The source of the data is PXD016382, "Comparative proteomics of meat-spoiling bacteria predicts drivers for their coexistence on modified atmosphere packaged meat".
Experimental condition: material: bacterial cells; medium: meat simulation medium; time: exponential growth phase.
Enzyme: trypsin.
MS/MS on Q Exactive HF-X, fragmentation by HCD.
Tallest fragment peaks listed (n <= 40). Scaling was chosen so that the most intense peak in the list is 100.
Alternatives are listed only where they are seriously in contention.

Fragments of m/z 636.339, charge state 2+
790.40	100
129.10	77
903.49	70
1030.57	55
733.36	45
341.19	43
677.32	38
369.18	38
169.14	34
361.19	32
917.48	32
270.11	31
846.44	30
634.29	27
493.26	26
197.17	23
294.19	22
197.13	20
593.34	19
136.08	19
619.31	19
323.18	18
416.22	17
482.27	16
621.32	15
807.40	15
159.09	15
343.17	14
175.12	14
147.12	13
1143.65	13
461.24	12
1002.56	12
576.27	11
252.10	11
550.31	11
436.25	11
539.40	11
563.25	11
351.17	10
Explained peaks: 129.10 [y1-H2O]; 147.12 [y1]; 252.10 [b3-H2O]; 270.11 [b3]; 341.19 [a4]; 351.17 [b4-H2O]; 369.18 [b4]; 461.24 [y4]; 482.27 [b5]; 550.31 [y10++]; 576.27 [y5]; 677.32 [y6]; 790.40 [y7]; 903.49 [y8]; 1002.56 [y9]
Hits:
* DGPVILTDQGEK (very strong)
Modified residues: none; Formula: C54H90N14O21; Intensity explained: 47%; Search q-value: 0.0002; Protein: Methionine aminopeptidase (mapA, A0A2X0QEF2); Position in protein: 243-254; Observed mass: 1270.663 Da